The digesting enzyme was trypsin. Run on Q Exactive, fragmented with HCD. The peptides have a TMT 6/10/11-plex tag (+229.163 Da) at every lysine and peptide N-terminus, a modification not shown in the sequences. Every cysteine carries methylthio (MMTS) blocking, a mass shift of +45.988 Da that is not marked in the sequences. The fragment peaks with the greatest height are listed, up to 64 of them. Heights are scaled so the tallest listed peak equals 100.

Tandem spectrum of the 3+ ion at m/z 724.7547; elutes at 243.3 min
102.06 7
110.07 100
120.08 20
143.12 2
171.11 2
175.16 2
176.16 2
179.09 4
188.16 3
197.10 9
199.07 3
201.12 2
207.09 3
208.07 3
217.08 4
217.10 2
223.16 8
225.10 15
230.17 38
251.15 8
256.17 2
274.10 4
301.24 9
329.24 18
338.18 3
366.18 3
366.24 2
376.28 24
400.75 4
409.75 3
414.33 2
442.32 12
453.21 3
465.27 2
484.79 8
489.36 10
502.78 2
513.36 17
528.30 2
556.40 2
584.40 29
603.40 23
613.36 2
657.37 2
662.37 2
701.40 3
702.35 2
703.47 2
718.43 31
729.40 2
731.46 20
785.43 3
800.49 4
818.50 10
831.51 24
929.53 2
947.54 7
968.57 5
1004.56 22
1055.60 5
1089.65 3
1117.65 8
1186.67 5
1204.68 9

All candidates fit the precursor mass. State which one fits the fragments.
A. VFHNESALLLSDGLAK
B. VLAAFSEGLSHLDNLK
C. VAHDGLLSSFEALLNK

The answer is B.

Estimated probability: 99%
Labelled peaks:
ion	m/z
imm. E	102.06
imm. H	110.07
imm. F	120.08
int(GL-CO)	143.12
int(GL)	171.11
int(SH-CO)	197.10
int(SE-H2O)	199.07
int(LS)	201.12
int(SH-H2O)	207.09
int(SE)	217.08
int(HL-CO)	223.16
int(SH)	225.10
intact tag	230.17
int(HL)	251.15
int(LAA)	256.17
int(SEG)	274.10
a1	301.24
b1	329.24
int(LSH)	338.18
int(HLD)	366.18
y1	376.28
a2	414.33
b2	442.32
int(SHLD)	453.21
y6²⁺	484.79
y2	489.36
b3	513.36
y7²⁺	528.30
a4	556.40
b4	584.40
y3	603.40
y9²⁺	613.36
b11-H2O²⁺	662.37
y4-NH3	701.40
a5	703.47
y4	718.43
b5	731.46
b13²⁺	785.43
b6-H2O	800.49
b6	818.50
y5	831.51
b7-H2O	929.53
b7	947.54
y6	968.57
b8	1004.56
y7	1055.60
a9	1089.65
b9	1117.65
b10-H2O	1186.67
b10	1204.68